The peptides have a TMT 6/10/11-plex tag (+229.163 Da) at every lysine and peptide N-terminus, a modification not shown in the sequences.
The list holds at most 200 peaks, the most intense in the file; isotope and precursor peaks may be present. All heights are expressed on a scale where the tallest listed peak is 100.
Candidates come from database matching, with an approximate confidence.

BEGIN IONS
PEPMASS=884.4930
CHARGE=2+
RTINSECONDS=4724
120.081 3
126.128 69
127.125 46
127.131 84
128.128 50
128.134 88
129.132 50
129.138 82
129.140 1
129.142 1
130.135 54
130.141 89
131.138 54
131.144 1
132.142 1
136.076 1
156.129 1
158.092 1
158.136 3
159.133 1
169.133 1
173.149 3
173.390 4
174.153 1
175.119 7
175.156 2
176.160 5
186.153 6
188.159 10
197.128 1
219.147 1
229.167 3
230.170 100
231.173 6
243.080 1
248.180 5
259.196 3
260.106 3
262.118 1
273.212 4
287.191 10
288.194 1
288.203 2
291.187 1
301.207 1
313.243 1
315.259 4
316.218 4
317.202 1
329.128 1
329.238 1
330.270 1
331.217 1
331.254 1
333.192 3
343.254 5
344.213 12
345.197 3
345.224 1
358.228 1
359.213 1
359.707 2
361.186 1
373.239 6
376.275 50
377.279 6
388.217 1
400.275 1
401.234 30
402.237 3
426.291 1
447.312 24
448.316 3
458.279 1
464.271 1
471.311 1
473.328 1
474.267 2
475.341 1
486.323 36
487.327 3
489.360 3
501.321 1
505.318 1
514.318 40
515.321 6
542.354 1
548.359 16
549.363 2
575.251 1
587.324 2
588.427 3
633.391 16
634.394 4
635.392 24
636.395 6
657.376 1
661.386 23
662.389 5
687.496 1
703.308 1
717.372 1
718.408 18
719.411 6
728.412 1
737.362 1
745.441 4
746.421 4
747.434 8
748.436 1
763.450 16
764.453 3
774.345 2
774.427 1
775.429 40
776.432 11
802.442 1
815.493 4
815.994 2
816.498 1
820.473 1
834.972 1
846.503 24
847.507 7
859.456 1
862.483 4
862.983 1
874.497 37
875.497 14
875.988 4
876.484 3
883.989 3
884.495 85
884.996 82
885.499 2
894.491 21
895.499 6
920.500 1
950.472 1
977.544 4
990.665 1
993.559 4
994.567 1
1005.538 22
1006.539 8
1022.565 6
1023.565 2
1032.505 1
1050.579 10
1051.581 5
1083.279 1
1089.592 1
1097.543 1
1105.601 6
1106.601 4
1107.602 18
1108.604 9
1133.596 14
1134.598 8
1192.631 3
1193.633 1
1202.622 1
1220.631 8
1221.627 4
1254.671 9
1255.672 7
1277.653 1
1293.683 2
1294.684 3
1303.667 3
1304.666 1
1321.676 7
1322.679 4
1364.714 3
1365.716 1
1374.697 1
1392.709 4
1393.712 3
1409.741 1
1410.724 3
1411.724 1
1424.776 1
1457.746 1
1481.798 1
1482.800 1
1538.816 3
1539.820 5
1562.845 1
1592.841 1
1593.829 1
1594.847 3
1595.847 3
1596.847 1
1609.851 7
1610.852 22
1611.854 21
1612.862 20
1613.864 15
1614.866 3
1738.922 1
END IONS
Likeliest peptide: GGGLFGGVMQSTAK - very strong, 99%
Chemical formula: C72[13C]8H132N18[15N]2O22S
Calculated mass: 1766.9755 Da
Precursor error: -2.3 ppm
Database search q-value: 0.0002
Neutral mass: 1766.971 Da
Fragment annotation:
* 120.081 = imm. F
* 126.128 = tag reporter
* 127.125 = tag reporter
* 127.131 = tag reporter
* 128.128 = tag reporter
* 128.134 = tag reporter
* 129.132 = tag reporter
* 129.138 = tag reporter
* 129.140 = tag reporter
* 129.142 = tag reporter
* 130.135 = tag reporter
* 130.141 = tag reporter
* 131.138 = tag reporter
* 131.144 = tag reporter
* 132.142 = tag reporter iso1
* 230.170 = whole tag
* 231.173 = whole tag iso1
* 259.196 = a1
* 260.106 = internal MQ
* 262.118 = internal FGG
* 287.191 = b1
* 288.194 = b1 iso1
* 316.218 = a2
* 344.213 = b2
* 361.186 = internal FGGV
* 373.239 = a3
* 376.275 = y1
* 377.279 = y1 iso1
* 401.234 = b3
* 402.237 = b3 iso1
* 447.312 = y2
* 448.316 = y2 iso1
* 486.323 = a4
* 487.327 = a4 iso1
* 514.318 = b4
* 515.321 = b4 iso1
* 548.359 = y3
* 549.363 = y3 iso1
* 633.391 = a5
* 634.394 = a5 iso1
* 635.392 = y4
* 636.395 = y4 iso1
* 661.386 = b5
* 662.389 = b5 iso1
* 718.408 = b6
* 719.411 = b6 iso1
* 745.441 = y5-H2O
* 746.421 = y5-NH3
* 747.434 = a7
* 748.436 = a7 iso1
* 763.450 = y5
* 764.453 = y5 iso1
* 775.429 = b7
* 776.432 = b7 iso1
* 846.503 = a8
* 847.507 = a8 iso1
* 874.497 = b8
* 875.497 = b8 iso1
* 875.988 = parent-NH3 2+
* 876.484 = parent-NH3 2+ iso1
* 884.495 = parent 2+
* 884.996 = parent 2+ iso1
* 885.499 = parent 2+ iso2
* 894.491 = y6
* 895.499 = y6 iso1
* 977.544 = a9
* 993.559 = y7
* 994.567 = y7 iso1
* 1005.538 = b9
* 1006.539 = b9 iso1
* 1050.579 = y8
* 1051.581 = y8 iso1
* 1089.592 = y9-H2O
* 1105.601 = a10
* 1106.601 = a10 iso1
* 1107.602 = y9
* 1108.604 = y9 iso1
* 1133.596 = b10
* 1134.598 = b10 iso1
* 1192.631 = a11
* 1193.633 = a11 iso1
* 1202.622 = b11-H2O
* 1220.631 = b11
* 1221.627 = b11 iso1
* 1254.671 = y10
* 1255.672 = y10 iso1
* 1293.683 = a12
* 1294.684 = a12 iso1
* 1303.667 = b12-H2O
* 1304.666 = b12-H2O iso1
* 1321.676 = b12
* 1322.679 = b12 iso1
* 1364.714 = a13
* 1365.716 = a13 iso1
* 1374.697 = b13-H2O
* 1392.709 = b13
* 1393.712 = b13 iso1
* 1424.776 = y12
* 1481.798 = y13
* 1482.800 = y13 iso1

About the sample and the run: Source organism: Drosophila melanogaster. The sample: run type: fraction series; strain: w1118; material: thorax (skeletal muscle), male; mixed conditions: age 1 week and 8 weeks; fraction: 10. enzyme=trypsin. Fragment spectra were generated by HCD and measured on Orbitrap Fusion.